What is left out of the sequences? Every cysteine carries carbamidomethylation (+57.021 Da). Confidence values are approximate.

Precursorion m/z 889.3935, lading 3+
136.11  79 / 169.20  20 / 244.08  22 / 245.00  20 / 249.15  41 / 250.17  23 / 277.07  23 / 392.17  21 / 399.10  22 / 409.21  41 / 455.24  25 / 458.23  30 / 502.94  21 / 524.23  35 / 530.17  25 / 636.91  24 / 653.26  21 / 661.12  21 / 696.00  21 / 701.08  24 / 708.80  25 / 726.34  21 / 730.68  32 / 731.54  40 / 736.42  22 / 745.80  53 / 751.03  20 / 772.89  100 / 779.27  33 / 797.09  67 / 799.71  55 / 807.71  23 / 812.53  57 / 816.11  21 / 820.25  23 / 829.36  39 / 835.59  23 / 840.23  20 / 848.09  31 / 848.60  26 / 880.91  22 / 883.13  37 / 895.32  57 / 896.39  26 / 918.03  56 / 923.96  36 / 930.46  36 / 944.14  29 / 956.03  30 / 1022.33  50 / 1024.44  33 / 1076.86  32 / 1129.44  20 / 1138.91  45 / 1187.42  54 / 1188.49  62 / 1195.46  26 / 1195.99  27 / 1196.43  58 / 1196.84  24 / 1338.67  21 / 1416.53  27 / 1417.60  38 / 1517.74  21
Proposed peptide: IYDEENEEEVTKYELEEDFSR
Match probability: 99%
Monoisotopic mass: 2665.1555 Da
Intensity explained: 27%
Bonds covered: 10 of 20
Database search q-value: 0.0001
Residues whose order the peaks leave open: I1-Y2, E4-E8, E9-V10, T11-K12, L15-E16, F19-R21
Fragment matches: imm. Y = 136.11; y2-H2O = 244.08; a2 = 249.15; b2 = 277.07; b3 = 392.17; y3 = 409.21; y4 = 524.23; y5 = 653.26; y11++ = 708.80; y7 = 895.32; y7 isotope = 896.39; b8 = 1022.33; y8 = 1024.44; y9 = 1187.42; y19++ = 1195.99; y11 = 1416.53

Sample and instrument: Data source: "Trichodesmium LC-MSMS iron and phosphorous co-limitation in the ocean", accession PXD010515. organism=Trichodesmium erythraeum IMS101. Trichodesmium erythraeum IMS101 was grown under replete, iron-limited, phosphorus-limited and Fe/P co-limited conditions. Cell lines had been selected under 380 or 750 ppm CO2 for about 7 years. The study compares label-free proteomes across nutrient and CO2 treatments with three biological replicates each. Recorded for this sample: strain: IMS101. Cleavage enzyme: trypsin. Spectrometer: Orbitrap Fusion. Expect fragment mass errors of up to 0.5 m/z.